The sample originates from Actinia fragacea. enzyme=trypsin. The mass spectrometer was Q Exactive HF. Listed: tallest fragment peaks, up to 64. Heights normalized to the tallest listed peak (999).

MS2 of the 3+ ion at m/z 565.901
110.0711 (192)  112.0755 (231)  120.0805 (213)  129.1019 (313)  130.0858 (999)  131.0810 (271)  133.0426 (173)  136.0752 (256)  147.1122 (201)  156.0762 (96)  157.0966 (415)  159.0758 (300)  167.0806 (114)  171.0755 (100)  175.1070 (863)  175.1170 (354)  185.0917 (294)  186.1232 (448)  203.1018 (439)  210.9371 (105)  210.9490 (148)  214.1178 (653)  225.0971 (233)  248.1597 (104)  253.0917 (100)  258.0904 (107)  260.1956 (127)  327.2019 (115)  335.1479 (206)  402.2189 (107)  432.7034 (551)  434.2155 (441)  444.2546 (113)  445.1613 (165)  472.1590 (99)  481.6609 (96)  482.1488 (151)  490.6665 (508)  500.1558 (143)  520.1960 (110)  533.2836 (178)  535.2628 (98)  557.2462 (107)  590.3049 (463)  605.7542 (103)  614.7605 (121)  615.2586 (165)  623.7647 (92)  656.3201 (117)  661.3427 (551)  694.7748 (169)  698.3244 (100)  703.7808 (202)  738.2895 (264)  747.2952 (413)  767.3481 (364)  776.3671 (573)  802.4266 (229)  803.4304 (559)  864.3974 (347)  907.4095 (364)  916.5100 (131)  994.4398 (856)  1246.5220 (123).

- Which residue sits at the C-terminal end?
  It is arginine (R).

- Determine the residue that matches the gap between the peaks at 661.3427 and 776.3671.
  The step is 115.0244; aspartate (D) has residue mass 115.0269 and matches it.

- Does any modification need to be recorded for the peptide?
  Yes, carbamidomethylation on C4, deamidation on N5 and carbamidomethylation on C14.

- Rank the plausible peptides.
  TTSC(cam)N(deam)HSMDAGVVC(cam)R
Probability: 95%

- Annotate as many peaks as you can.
  175.11 -> a2, 994.44 -> y9, 776.37 -> y7, 661.34 -> y6, 590.30 -> y5, 434.22 -> y3, 203.10 -> b2, 157.10 -> internal GV, 747.30 -> y13²⁺, 907.41 -> y8, 175.12 -> y1, 129.10 -> internal GV-CO, 185.09 -> b2-H2O, 738.29 -> y13-H2O²⁺, 225.10 -> internal HS, 335.15 -> y2, 703.78 -> y12²⁺, 110.07 -> imm. H, 533.28 -> y4, 133.04 -> imm. C(cam), 694.77 -> y12-H2O²⁺, 615.26 -> y11-NH3²⁺, 500.16 -> internal SC(cam)N(deam)H, 1246.52 -> y11, 614.76 -> y11-H2O²⁺, 327.20 -> internal AGVV, 557.25 -> y10-H2O²⁺, 253.09 -> internal N(deam)H, 623.76 -> y11²⁺

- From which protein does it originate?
  Scavenger receptor cysteine-rich type 1 protein M130-like (LOC116306028, A0A6P8IWY9, Actinia tenebrosa), residues 905 to 919 (not unique: other genes encoding it, 3).

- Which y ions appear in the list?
  y1, y2, y3, y4, y5, y6, y7, y8, y9, y11, y12 and y13.

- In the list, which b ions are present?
  b2.